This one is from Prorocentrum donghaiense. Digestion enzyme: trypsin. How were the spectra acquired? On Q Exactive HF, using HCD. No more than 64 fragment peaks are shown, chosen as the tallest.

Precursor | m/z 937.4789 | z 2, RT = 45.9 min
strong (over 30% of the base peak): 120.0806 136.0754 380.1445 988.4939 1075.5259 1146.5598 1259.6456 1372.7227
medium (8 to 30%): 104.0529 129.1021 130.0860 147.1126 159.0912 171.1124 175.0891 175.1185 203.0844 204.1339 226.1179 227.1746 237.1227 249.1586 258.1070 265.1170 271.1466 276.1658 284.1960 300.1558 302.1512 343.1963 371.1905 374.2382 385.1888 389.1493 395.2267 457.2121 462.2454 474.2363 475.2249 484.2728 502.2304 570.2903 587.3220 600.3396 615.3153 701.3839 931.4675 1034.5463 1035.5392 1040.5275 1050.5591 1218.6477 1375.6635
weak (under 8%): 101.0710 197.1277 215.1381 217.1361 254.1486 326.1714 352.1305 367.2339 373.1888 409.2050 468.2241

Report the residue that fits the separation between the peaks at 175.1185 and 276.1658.
The residue mass of threonine (T) is 101.0477, which matches the gap of 101.0473.

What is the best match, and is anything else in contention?
MAEGLLLASGGGNQLWTR [almost certain, 99%]

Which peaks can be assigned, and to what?
175.1185 -> y1+, 276.1658 -> y2+, 462.2454 -> y3+, 931.4675 -> y8+, 988.4939 -> y9+, 1075.5259 -> y10+, 1146.5598 -> y11+, 1259.6456 -> y12+, 1372.7227 -> y13+, 203.0844 -> b2+, 389.1493 -> b4+, 502.2304 -> b5+, 615.3153 -> b6+, 175.0891 -> a2+, 474.2363 -> a5+, 587.3220 -> a6+, 171.1124 -> int. GL, 227.1746 -> int. LL, 258.1070 -> int. AEG, 284.1960 -> int. GLL, 300.1558 -> int. EGL, 371.1905 -> int. AEGL, 101.0710 -> Q immonium, 104.0529 -> M immonium, 159.0912 -> W immonium

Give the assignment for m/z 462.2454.
The peak at m/z 462.2454 is assigned to y3+, which represents the last 3 residues (WTR), charge 1+.

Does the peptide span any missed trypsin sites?
No.